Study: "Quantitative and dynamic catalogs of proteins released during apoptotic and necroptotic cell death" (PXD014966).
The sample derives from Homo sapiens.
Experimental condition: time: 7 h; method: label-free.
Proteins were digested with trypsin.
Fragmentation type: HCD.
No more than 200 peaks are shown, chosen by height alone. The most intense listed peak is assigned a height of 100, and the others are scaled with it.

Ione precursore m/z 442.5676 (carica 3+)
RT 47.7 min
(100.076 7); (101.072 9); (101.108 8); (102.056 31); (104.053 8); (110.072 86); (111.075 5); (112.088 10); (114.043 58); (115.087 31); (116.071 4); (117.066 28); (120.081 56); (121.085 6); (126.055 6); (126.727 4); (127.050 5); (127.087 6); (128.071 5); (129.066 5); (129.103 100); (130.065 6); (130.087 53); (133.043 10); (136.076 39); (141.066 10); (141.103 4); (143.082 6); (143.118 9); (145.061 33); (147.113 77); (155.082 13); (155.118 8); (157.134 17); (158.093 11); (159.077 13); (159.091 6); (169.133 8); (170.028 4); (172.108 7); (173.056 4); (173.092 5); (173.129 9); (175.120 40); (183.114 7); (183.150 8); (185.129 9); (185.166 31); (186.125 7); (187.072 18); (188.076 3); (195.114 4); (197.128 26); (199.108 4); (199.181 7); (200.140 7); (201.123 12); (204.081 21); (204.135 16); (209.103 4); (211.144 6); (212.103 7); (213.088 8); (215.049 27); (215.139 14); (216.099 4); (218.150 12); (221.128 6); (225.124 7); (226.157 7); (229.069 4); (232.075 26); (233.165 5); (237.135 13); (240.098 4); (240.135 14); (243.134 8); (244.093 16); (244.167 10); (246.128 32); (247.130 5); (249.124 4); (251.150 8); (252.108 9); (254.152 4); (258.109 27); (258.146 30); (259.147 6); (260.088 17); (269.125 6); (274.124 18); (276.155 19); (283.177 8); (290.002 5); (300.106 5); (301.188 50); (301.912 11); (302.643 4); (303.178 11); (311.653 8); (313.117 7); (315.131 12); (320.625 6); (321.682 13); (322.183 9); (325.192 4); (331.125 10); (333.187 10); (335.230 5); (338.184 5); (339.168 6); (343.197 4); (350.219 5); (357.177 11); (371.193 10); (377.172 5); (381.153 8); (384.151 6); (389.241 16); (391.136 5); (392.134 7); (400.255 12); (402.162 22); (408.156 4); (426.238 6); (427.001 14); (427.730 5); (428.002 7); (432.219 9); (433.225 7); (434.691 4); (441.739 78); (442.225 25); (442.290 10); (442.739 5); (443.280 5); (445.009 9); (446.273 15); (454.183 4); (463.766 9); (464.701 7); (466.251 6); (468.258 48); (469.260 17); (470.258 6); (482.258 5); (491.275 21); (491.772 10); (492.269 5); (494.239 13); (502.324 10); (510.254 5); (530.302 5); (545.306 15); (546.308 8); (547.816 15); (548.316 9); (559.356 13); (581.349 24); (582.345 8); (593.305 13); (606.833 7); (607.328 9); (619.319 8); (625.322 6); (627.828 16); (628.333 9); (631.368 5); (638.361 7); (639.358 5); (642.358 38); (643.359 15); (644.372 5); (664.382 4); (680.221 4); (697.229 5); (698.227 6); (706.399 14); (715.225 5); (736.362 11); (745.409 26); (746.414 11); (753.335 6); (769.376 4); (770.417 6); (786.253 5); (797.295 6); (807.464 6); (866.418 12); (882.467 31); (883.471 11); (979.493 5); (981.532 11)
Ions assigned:
147.11,y1 +K
276.16,y2 +E
389.24,y3 +L
502.32,y4 +L
631.37,y5 +E
745.41,y6 +N
882.47,y7 +H
981.53,y8 +V
491.28,y8^2
547.82,y9^2 +L
627.83,y10^2 +C(cam)
232.08,b2 +AC(cam)
129.10,y1-H2O
130.09,y1-NH3
258.15,y2-H2O
619.32,y10-NH3^2
339.17,b6-H2O^2
204.08,a2
350.22,internal-LVH
357.18,internal-NEL
381.15,internal-HNE
470.26,internal-NELL
494.24,internal-HNEL
101.11,immonium K
102.06,immonium E
110.07,immonium H
133.04,immonium C(cam)
111.08,immonium H+i
259.15,y2-H2O+i
491.77,y8^2+i
492.27,y8^2+2i
548.32,y9^2+i
628.33,y10^2+i
746.41,y6+i
883.47,y7+i
Candidates: {"AC(cam)LVHNELLEK": "99%"}
Calculated mass: 1324.6809 Da; Mass error: +0.0 ppm; Protein's organism: Homo sapiens; Neutral mass: 1324.681 Da; Residues the ladder does not order: none
Probable second peptide in the scan: RPVDITPLEQR, charge 3, m/z 441.92; its peaks: y1 175.12, y2 303.18, y3 432.22, b4 468.26, y4 545.31, y5 642.36